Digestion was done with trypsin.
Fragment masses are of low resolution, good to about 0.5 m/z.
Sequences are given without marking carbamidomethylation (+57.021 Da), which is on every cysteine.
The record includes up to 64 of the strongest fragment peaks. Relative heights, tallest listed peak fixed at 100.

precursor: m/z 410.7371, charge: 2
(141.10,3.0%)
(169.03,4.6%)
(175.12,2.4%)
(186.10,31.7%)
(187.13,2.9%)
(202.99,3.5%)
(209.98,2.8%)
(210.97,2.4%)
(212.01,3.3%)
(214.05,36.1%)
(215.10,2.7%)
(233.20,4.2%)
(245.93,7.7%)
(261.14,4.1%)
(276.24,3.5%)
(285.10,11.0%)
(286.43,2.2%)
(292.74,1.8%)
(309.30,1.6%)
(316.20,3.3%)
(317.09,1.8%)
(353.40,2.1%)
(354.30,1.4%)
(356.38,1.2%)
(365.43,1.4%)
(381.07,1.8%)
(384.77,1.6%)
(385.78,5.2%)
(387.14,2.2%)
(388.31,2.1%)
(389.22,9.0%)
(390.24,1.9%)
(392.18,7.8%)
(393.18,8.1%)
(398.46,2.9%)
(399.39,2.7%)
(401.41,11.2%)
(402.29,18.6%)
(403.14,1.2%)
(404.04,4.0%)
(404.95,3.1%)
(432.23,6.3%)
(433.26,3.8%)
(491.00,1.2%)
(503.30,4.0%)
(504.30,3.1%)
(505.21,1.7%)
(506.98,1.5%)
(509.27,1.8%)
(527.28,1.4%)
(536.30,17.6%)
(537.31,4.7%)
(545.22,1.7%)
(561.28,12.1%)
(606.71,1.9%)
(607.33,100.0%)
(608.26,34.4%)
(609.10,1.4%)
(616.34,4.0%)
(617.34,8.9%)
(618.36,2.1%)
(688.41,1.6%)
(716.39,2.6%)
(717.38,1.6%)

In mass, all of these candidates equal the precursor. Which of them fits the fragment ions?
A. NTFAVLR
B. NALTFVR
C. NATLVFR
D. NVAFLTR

Answer: D

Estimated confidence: firm, 99%
Explained peaks: 175.12 (y1); 276.24 (y2); 389.22 (y3); 536.30 (y4); 607.33 (y5); 214.05 (b2); 285.10 (b3); 432.23 (b4); 186.10 (a2); 401.41 (precursor-H2O 2+); 390.24 (y3 isotope); 537.31 (y4 isotope); 608.26 (y5 isotope)